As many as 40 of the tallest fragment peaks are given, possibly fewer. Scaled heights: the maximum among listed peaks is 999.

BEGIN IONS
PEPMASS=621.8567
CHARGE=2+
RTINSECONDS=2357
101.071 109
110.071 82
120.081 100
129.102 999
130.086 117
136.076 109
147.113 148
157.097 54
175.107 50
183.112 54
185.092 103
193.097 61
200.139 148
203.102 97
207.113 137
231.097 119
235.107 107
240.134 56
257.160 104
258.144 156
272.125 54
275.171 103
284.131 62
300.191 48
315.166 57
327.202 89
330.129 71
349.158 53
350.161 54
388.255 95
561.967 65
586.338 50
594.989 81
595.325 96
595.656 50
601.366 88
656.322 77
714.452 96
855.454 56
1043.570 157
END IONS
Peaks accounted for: 147.113 = y1; 275.171 = y2; 388.255 = y3; 601.366 = y5; 714.452 = y6; 1043.570 = y9; 586.338 = y10^2+; 200.139 = b2; 315.166 = b3; 855.454 = b8; 129.102 = y1-18; 130.086 = y1-17; 257.160 = y2-18; 258.144 = y2-17; 183.112 = b2-17; 327.202 = internal VIN; 330.129 = internal DDV; 101.071 = Imm-Q
Rank 1: AKDDVINVIQK
Reliability: 99%
Alternatives: -
Elemental formula: C54H95N15O18
Monoisotopic mass: 1241.6980 Da
Error: +0.7 ppm
Backbone bonds with an ion: 8 of 10
Precursor neutral mass: 1241.699 Da
Residues the ladder does not order: D4-V5, N7-V8

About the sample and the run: Organism: Drosophila melanogaster. Digestion: trypsin. The instrument in this experiment was Q Exactive; ions were fragmented by HCD.